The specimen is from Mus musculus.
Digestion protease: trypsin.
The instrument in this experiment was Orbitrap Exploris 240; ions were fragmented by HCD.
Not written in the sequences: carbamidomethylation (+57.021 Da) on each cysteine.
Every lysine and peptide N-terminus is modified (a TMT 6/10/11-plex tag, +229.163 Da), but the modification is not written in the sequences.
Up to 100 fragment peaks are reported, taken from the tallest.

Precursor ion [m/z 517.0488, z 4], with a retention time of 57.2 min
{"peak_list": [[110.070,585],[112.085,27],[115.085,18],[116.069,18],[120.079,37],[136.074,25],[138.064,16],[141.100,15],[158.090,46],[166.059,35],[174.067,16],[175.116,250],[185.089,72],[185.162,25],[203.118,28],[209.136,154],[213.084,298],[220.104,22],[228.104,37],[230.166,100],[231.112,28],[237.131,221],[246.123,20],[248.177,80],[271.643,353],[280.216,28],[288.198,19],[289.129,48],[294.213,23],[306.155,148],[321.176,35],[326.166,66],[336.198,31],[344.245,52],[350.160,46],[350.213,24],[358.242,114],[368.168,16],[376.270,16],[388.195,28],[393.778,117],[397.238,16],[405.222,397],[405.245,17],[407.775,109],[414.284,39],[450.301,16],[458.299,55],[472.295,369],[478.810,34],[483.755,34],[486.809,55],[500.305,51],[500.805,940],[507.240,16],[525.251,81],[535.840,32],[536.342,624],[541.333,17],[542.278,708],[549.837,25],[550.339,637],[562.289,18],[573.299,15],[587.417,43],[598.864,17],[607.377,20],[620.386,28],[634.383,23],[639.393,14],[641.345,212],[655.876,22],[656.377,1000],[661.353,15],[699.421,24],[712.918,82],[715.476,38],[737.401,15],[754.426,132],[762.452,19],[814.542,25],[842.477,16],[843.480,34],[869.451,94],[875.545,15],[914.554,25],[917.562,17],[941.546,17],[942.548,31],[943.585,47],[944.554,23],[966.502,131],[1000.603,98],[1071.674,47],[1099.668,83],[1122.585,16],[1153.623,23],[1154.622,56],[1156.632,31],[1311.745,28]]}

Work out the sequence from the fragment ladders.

The precursor ion at m/z 517.0488 carries charge 4+, so its neutral mass is 2064.166 Da.

From the C-terminus, the y series, with water plus one proton (19.018) as its origin:
y1 175.116: +156.098 = R
y2 306.155: +131.039 = M
y3 405.222: +99.067 = V
y4 542.278: +137.056 = H
y5 641.345: +99.067 = V
y6 754.426: +113.081 = L/I
y7 869.451: +115.025 = D
y8 966.502: +97.051 = P
y 1122.585: +156.083 = tentatively R, or G + V, order unknown
Delta mass, final y ion to intact peptide (MH+): 942.59 = an unassigned stretch

The b series goes from the N-terminus, and its starting value is a proton (1.007):
b1 587.417: +586.410 = K(+229.16) with the terminal +229.16
b2 715.476: +128.059 = Q
b3 814.542: +99.066 = V
b4 943.585: +129.043 = E
b5 1000.603: +57.018 = G
b6 1099.668: +99.065 = V
b8 1311.745: +212.077 = tentatively D + P, order unknown

Matched peptide: KQVEGVPDLVHVMR. Calculated mass: 2064.192 Da. Caveat: nothing in these steps tells L from I.

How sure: near certain, 99%
Annotation:
immonium H: 110.070
immonium R-NH3: 112.085
y1-NH3: 158.090
y1: 175.116
int PD-CO: 185.089
int VM-CO: 203.118
int VH-CO: 209.136
int PD: 213.084
tag ion: 230.166
int VM: 231.112
int VH: 237.131
y4²⁺: 271.643
y2-NH3: 289.129
b1²⁺: 294.213
y2: 306.155
y5²⁺: 321.176
int PDL: 326.166
int VHV: 336.198
int LVH: 350.213
b2²⁺: 358.242
int HVM: 368.168
y3-NH3: 388.195
y3: 405.222
b3²⁺: 407.775
b4²⁺: 472.295
y8²⁺: 483.755
b5²⁺: 500.805
y4-NH3: 525.251
b6-H2O²⁺: 541.333
y4: 542.278
b6²⁺: 550.339
int PDLVH: 562.289
b1: 587.417
b7²⁺: 598.864
y5: 641.345
b8²⁺: 656.377
int PDLVHV: 661.353
b9²⁺: 712.918
b2: 715.476
y6-NH3: 737.401
y6: 754.426
b10²⁺: 762.452
b3: 814.542
y7: 869.451
b4: 943.585
y8: 966.502
b5: 1000.603
a6: 1071.674
b6: 1099.668
y10: 1122.585
b8: 1311.745